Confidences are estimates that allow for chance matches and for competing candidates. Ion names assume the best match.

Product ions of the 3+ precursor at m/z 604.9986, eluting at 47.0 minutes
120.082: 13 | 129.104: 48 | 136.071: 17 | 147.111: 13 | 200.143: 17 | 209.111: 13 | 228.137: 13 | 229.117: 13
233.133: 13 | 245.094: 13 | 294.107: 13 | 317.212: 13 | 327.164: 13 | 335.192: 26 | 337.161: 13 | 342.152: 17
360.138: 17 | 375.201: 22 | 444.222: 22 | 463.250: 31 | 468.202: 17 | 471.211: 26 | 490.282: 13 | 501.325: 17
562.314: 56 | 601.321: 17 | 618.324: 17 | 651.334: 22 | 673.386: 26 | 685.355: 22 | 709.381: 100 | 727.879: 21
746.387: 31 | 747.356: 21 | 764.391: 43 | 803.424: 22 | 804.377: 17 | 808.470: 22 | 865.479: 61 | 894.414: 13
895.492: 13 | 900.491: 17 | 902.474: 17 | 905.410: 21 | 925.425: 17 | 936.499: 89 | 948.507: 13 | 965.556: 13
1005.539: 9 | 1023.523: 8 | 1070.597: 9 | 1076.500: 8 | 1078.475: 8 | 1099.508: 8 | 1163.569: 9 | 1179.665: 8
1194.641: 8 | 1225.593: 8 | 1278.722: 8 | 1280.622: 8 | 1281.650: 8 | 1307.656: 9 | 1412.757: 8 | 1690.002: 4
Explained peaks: y1 +K (147.111); y3 +ST (335.192); y4 +Q (463.250); y5 +V (562.314); y6 +F (709.381); y7 +V (808.470); y8 +G (865.479); y9 +A (936.499); b7 (764.391); b9 +IA (948.507); b10 +G (1005.539); y1-18 (129.104); b7-18 (746.387); b7-17 (747.356); int(FVQ) (375.201); imm(F) (120.082)
Proposed sequence: YLKGTNSIAGVFVQSTK - near certain, 99%
Error: -2.3 ppm
Matched intensity: 47%
Bonds covered: 9 of 16
Precursor neutral mass: 1811.974 Da

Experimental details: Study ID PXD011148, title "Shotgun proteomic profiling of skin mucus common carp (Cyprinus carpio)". This sample is of Cyprinus carpio origin. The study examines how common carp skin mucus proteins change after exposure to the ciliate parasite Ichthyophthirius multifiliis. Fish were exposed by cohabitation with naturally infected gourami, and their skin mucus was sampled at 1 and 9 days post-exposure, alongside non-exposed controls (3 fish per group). Conditions of this sample: material: skin mucus; treatment: Ichthyophthirius multifiliis exposure by cohabitation; time: 1 day post-exposure; group: exposed 1 day. Peptides were produced with trypsin as the protease. Instrument of acquisition: TripleTOF 5600.